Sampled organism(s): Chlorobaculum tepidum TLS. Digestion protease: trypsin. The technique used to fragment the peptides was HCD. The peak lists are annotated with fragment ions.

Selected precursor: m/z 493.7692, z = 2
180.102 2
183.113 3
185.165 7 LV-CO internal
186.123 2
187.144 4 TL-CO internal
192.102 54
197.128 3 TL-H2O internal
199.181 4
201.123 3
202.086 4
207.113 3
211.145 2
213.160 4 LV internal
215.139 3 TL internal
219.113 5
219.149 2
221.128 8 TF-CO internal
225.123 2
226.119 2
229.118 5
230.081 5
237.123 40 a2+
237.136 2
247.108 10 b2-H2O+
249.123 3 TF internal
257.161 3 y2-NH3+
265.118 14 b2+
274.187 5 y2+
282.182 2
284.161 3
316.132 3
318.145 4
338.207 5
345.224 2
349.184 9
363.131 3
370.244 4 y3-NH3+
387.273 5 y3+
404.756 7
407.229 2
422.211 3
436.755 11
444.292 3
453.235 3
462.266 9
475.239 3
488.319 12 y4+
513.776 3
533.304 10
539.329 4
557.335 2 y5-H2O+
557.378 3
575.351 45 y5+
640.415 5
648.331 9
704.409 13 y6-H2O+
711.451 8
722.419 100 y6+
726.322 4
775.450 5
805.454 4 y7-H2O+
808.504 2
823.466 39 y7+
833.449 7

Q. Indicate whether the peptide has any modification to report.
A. None to report.

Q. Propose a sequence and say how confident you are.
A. YTFSTLVR 0.99
Probable co-eluting peptide: IPAM[Oxidation]LVIGR/2 at m/z 493.30, with 211.145 = b2+, 282.182 = b3+, 345.224 = y3+, 444.292 = y4+, 557.378 = y5+, 775.450 = y7+